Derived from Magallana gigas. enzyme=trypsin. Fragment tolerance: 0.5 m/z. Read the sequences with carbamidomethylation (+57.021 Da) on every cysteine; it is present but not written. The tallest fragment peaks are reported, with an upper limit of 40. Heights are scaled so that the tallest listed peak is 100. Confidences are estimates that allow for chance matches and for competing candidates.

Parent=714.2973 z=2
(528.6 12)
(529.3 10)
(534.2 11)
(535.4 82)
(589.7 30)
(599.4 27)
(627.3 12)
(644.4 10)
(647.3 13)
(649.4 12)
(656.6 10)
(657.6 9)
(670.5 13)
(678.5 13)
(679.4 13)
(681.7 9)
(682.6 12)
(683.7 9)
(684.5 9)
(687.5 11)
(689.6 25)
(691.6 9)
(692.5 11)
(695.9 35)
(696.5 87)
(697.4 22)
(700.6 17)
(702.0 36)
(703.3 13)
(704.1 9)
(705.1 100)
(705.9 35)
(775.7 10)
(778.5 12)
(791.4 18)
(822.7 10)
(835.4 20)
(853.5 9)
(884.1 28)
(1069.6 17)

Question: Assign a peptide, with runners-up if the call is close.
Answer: SSDSSEGMLEEEK, 99%

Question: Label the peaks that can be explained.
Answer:
ion	m/z
y4	534.2
y11++	627.3
y5	647.3
precursor-H2O++	705.1
y6	778.5
y7	835.4

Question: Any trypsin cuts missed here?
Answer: The peptide contains none.

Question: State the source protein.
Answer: RNA helicase (A0A8W8J150), residues 841 to 853.

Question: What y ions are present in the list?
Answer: y4, y5, y6, y7 and y11.

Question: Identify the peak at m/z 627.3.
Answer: The ion observed at m/z 627.3 is y11++. It represents the last 11 residues (DSSEGMLEEEK), charge 2+.